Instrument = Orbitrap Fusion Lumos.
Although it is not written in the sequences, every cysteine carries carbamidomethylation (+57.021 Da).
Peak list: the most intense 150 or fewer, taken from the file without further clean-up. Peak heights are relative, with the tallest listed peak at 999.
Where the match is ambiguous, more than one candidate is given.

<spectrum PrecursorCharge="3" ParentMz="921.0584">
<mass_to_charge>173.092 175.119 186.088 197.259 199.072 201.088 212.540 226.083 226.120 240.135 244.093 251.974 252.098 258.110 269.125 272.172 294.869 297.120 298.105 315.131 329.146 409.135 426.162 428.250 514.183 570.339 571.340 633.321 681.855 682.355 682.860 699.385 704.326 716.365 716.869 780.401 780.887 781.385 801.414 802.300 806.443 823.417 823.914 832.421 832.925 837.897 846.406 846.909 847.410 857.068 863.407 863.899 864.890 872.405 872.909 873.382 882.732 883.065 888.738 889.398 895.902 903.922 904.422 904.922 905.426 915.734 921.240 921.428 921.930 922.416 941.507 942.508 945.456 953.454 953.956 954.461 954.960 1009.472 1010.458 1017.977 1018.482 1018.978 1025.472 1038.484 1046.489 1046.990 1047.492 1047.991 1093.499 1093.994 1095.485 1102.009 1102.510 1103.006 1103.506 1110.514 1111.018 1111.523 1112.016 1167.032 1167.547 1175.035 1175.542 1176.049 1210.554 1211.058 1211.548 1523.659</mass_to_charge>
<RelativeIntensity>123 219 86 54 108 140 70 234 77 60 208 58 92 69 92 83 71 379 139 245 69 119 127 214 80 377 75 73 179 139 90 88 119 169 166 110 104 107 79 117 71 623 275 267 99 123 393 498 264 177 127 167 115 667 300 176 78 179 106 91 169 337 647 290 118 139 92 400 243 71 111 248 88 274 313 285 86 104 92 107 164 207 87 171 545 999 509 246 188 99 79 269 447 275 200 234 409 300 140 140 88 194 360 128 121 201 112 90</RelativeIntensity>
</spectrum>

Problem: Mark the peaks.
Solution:
y19-H3PO4++ 13C	1046.990
y16-H3PO4++ 13C	904.422
y19-H3PO4++	1046.489
y19-H3PO4++ 13C2	1047.492
y15-H3PO4++ 13C	846.909
y20-H3PO4++ 13C	1111.018
y15-H3PO4++	846.406
b3-H2O	297.120
y5	570.339
y21-H3PO4++ 13C	1175.542
y16-H3PO4++	903.922
y17-H3PO4++ 13C	953.956
y20-H3PO4++ 13C2	1111.523
y16-H3PO4++ 13C2	904.922
y17-H3PO4++ 13C2	954.461
y17-H3PO4++	953.454
y15-H3PO4++ 13C2	847.410
y19-H3PO4++ 13C3	1047.991
b3	315.131
b2-H2O	226.083
y20-H3PO4++	1110.514
y1	175.119
b2	244.093
y18-H3PO4++ 13C2	1018.978
y22-H3PO4++ 13C	1211.058
y21-H3PO4++	1175.035
y12++	681.855
y13-H3PO4++	716.365
y13-H3PO4++ 13C	716.869
y18-H3PO4++ 13C	1018.482
y20-H3PO4++ 13C3	1112.016
y12++ 13C	682.355
b3-NH3	298.105
y21-H3PO4++ 13C2	1176.049
b4-H2O	426.162
y22-H3PO4++	1210.554
y16-H3PO4++ 13C3	905.426
y22-H3PO4++ 13C2	1211.548
y18-H3PO4++	1017.977
y14-H3PO4++ 13C	781.385
y14-H3PO4++	780.887
y12++ 13C2	682.860
y6	699.385
y17-H3PO4++ 13C3	954.960
y19++	1095.485
y5 13C	571.340
int. AEQ	329.146

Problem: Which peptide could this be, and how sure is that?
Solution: ENAEQGEVDMES[Phospho]HRNANAEPAVQR
Estimated confidence: 0.99

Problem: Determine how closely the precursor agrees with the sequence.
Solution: Calculated m/z: 921.0592; error: -0.9 ppm.

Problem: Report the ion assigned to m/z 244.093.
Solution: It is b2 at m/z 244.093: the first 2 residues (EN), charge 1+.

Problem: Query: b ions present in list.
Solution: b2 and b3.

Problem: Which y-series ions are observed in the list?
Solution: y1, y5, y6, y12 and y19.